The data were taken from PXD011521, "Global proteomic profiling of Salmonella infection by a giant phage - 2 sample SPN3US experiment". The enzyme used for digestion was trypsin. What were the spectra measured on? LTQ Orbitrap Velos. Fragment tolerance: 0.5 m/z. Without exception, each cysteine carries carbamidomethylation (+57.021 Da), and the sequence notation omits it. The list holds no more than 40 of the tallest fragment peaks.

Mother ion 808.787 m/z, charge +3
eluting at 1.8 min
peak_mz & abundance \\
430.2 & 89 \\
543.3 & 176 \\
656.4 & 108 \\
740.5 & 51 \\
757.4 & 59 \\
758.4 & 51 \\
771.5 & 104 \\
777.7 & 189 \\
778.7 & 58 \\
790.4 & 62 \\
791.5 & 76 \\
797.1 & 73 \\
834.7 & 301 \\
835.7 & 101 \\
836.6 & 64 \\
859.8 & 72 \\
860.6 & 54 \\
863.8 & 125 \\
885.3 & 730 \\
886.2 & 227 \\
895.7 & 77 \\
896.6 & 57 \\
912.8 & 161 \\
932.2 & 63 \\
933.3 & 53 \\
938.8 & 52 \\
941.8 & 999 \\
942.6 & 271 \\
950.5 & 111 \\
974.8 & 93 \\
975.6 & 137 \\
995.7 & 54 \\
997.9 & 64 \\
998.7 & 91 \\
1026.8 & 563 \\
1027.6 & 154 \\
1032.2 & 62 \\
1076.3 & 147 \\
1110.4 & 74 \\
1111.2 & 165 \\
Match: (+42.01)-ACVGIITNPVNTTVAIAAEVLKK
Certainty: 40%
Observed mass: 2423.339 Da
Annotation: 430.2: b4 | 543.3: b5 | 656.4: b6 | 757.4: b7 | 771.5: y22+++ | 777.7: y15++ or b15++ | 834.7: y16++ | 860.6: b17-H2O++ | 885.3: y17++ | 941.8: y18++ | 950.5: b9-H2O | 1026.8: y20++ | 1076.3: y21++